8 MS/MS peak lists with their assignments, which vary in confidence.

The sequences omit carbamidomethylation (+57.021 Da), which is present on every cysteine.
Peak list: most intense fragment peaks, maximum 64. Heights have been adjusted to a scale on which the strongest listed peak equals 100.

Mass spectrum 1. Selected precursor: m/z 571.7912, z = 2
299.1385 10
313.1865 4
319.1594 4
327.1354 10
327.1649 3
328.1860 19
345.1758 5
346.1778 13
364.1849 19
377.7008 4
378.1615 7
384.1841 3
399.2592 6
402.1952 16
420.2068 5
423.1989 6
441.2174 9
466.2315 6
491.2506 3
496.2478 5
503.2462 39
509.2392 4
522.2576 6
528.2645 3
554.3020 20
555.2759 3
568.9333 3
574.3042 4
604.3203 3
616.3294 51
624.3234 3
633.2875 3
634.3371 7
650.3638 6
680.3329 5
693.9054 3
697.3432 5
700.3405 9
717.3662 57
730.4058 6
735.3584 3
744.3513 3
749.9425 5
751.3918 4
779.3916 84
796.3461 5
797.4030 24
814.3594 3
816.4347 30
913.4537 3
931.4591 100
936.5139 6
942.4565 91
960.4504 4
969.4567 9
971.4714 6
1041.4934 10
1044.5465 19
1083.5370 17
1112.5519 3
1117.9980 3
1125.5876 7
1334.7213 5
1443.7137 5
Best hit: unassigned
Observed mass: 1141.568 Da

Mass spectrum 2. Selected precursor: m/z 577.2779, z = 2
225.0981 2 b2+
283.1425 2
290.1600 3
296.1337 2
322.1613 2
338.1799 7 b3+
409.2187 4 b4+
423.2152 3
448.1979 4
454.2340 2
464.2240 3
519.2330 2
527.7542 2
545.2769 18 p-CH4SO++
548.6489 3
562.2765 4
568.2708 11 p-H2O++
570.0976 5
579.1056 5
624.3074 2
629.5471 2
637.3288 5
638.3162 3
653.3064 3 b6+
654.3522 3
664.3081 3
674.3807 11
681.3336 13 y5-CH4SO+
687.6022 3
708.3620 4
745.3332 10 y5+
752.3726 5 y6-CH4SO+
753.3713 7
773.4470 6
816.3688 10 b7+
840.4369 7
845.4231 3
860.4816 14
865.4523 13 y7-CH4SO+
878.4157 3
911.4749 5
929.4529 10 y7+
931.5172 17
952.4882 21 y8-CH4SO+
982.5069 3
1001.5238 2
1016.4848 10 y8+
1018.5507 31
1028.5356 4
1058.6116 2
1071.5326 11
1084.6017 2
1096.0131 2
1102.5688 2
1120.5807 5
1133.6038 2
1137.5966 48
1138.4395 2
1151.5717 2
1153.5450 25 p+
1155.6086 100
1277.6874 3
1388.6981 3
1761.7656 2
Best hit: HSLAPM[Oxidation]YYR
ID confidence: 0.85
Observed mass: 1152.541 Da

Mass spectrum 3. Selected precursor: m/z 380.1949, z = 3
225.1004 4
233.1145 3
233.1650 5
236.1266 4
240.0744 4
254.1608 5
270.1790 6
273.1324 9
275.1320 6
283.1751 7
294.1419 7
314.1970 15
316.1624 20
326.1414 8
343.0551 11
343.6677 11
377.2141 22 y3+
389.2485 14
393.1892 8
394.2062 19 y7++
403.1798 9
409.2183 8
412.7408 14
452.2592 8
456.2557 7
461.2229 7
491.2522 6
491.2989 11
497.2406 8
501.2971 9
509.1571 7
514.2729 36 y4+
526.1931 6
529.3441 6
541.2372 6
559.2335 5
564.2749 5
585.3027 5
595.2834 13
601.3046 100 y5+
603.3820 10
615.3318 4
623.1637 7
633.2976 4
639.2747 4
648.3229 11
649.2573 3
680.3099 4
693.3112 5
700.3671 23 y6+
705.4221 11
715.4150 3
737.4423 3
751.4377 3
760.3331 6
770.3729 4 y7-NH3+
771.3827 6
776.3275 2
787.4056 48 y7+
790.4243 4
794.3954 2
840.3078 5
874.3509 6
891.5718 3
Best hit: FGFSVSHTTR
ID confidence: 0.99
Observed mass: 1137.563 Da

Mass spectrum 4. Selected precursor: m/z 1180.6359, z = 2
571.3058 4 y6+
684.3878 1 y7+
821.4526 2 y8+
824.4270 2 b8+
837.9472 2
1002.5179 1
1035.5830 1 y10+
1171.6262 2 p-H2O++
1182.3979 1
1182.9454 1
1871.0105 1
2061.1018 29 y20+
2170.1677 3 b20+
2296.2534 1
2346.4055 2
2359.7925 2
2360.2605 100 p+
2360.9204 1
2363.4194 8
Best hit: WLPAGDALLQM[Oxidation]ITIHLPSPVTA
ID confidence: 0.90
Observed mass: 2359.257 Da

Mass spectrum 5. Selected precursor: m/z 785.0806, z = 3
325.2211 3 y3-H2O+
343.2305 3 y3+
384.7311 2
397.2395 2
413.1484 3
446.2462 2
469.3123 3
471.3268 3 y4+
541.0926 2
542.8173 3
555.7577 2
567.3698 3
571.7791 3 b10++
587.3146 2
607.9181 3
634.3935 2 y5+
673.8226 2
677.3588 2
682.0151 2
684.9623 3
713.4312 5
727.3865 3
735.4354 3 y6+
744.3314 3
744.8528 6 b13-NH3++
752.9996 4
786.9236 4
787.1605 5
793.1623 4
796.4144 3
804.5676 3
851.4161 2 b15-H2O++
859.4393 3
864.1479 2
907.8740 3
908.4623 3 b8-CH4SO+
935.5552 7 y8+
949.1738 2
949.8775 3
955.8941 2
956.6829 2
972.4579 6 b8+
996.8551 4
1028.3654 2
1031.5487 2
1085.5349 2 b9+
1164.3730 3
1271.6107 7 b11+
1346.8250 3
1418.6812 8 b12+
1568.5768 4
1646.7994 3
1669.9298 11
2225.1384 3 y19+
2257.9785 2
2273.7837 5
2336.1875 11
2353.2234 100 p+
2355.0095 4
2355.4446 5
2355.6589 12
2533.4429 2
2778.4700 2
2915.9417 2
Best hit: KPEM[Oxidation]IGHYLGEFSITYKPVK
ID confidence: 0.95
Observed mass: 2352.220 Da

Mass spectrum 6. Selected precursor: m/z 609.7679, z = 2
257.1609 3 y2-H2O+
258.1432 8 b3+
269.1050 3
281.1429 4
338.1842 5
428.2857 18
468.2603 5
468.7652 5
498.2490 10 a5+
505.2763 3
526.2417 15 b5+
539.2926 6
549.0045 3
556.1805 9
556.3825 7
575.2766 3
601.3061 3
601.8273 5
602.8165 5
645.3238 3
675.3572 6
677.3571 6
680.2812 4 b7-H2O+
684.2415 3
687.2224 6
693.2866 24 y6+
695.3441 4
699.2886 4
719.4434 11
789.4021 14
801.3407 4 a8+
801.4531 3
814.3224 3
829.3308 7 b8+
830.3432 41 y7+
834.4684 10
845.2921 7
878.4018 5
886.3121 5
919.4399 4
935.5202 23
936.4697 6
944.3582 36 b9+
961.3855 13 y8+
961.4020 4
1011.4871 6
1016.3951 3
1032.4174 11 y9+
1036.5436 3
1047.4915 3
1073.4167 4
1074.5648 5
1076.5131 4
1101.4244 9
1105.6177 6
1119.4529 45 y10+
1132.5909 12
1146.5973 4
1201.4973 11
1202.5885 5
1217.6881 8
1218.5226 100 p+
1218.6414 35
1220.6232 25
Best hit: VSAMHGDMDQK
ID confidence: 0.99
Observed mass: 1217.521 Da

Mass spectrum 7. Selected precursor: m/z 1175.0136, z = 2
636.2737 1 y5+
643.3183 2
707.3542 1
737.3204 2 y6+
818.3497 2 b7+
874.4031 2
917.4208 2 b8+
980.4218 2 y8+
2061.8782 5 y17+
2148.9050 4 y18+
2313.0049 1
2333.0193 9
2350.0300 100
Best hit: VTSPCCIVTSTYGWTANM[Oxidation]ER
ID confidence: 0.90
Observed mass: 2348.013 Da

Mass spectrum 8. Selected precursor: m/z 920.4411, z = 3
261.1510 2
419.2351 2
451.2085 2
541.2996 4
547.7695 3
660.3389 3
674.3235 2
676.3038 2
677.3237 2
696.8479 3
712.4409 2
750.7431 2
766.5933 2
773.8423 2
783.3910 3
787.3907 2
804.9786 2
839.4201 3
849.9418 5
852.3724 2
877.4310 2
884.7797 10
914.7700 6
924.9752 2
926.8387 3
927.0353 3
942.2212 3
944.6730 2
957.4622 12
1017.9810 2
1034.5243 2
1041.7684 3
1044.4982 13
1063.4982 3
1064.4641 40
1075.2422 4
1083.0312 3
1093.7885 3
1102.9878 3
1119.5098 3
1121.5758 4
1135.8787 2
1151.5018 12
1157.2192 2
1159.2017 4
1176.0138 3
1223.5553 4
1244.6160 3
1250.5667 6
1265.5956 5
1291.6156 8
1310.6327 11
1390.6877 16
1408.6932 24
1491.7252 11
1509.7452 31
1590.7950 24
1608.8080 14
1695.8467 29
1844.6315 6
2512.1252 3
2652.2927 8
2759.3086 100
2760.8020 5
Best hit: no peptide assigned
Observed mass: 2758.301 Da

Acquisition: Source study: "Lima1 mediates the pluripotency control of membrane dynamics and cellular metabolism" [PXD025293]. Sampled organism(s): Mus musculus. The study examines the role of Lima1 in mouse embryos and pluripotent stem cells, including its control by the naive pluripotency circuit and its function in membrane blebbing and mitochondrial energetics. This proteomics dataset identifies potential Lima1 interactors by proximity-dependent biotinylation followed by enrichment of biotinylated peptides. Digestion was done with trypsin. The spectra were recorded on timsTOF Pro. These are deconvoluted peaks, so an ion of higher charge, the precursor included, can appear at its 1+ m/z.